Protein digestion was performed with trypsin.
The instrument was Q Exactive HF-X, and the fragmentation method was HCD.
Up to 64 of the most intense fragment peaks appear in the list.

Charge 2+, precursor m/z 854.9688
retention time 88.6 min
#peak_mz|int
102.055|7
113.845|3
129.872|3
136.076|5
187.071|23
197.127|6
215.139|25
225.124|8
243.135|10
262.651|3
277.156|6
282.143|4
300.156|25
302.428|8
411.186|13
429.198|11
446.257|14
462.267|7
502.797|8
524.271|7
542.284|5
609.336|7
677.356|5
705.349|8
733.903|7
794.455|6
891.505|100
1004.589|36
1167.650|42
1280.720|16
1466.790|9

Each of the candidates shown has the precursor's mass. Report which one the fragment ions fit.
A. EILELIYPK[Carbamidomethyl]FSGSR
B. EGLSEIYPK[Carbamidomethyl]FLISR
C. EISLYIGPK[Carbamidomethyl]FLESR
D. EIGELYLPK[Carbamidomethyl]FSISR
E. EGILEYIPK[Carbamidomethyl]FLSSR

The answer is D, EIGELYLPK[Carbamidomethyl]FSISR. Matched fragment ions of the b and y series: 4 for A, 2 for B, 3 for C, 16 for D and 12 for E.

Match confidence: 0.90
Identified fragments:
102.055	a1
136.076	imm Y
187.071	int. GE
215.139	a2
225.124	b2-18
243.135	b2
277.156	int. LY
282.143	b3-18
300.156	b3
411.186	b4-18
429.198	b4
446.257	y7(2+)
462.267	y4
502.797	y8(2+)
524.271	b5-18
542.284	b5
609.336	y5
705.349	b6
733.903	y12(2+)
794.455	y6
891.505	y7
1004.589	y8
1167.650	y9
1280.720	y10
1466.790	y12